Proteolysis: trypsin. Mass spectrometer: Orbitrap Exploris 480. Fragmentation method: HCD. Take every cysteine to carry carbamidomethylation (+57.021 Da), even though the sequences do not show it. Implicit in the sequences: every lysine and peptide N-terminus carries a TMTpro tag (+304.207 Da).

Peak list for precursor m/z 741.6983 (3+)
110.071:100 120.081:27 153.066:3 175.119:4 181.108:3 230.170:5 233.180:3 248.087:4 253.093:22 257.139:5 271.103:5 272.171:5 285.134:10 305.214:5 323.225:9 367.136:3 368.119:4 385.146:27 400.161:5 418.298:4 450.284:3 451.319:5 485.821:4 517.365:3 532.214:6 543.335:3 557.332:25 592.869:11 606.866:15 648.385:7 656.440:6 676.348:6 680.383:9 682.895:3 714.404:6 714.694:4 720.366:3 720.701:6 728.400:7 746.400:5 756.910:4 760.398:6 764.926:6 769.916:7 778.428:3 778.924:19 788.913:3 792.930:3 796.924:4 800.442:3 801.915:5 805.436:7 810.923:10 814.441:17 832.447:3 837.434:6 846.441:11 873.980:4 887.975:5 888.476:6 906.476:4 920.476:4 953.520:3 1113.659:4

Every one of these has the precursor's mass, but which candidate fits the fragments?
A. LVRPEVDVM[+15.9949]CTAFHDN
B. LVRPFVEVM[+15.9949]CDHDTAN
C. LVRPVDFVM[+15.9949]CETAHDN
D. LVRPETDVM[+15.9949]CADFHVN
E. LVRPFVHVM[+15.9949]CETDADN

LVRPEVDVM[+15.9949]CTAFHDN, option A. Matched b and y ion counts: 13 for A, 2 for B, 4 for C, 4 for D and 3 for E.

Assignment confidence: confident, 99%
Annotated peaks: 110.071 (imm. H), 385.146 (y3), 120.081 (imm. F), 557.332 (b7 2+), 253.093 (internal-HD), 606.866 (b8 2+), 846.441 (b12 2+), 285.134 (internal-FH), 810.923 (b11 2+), 680.383 (b9 2+), 656.440 (b3-NH3), 837.434 (b12-H2O 2+), 760.398 (b10 2+), 720.701 (parent-CH4SO 3+ 13C), 532.214 (y4), 305.214 (tag ion), 801.915 (b11-H2O 2+), 257.139 (internal-FH-CO), 400.161 (internal-FHD), 418.298 (b1), 248.087 (y2), 1113.659 (b7), 368.119 (y3-NH3), 517.365 (b2), 367.136 (y3-H2O), 720.366 (parent-CH4SO 3+), 450.284 (b5 2+)